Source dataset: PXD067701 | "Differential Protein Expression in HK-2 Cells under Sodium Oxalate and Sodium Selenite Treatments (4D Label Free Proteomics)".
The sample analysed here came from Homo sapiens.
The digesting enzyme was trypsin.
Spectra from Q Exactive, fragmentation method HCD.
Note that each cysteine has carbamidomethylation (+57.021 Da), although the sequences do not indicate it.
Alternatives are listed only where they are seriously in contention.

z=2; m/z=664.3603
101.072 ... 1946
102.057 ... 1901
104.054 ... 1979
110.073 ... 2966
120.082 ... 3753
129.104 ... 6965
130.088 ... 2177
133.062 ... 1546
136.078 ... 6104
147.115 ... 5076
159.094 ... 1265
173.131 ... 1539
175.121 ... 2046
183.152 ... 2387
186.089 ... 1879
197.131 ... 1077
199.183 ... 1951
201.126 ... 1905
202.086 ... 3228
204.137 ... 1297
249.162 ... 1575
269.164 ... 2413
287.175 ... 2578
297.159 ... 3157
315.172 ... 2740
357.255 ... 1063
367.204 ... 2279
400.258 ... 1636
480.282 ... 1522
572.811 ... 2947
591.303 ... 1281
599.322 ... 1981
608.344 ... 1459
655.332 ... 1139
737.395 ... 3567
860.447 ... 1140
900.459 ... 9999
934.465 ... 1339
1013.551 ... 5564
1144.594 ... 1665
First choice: GGSLLYEQLGYK - almost certain
PTMs: none; Error: +18.1 ppm; Intensity explained: 60%; Cleavages seen: 7 of 11; Protein match: Sodium-coupled neutral amino acid symporter 2 (SLC38A2, Q96QD8); Protein positions: 129-140; Organism: Homo sapiens; Specificity: one end was not made by the enzyme
Peak identities:
* 101.072 = Imm-Q
* 102.057 = Imm-E
* 129.104 = y(1)-H2O
* 130.088 = y(1)-NH3
* 136.078 = Imm-Y
* 147.115 = y(1)
* 173.131 = SL-CO internal
* 201.126 = SL internal
* 202.086 = b(3)
* 287.175 = a(4)
* 297.159 = b(4)-H2O
* 315.172 = b(4)
* 367.204 = y(3)
* 608.344 = y(5)
* 737.395 = y(6)
* 900.459 = y(7)
* 1013.551 = y(8)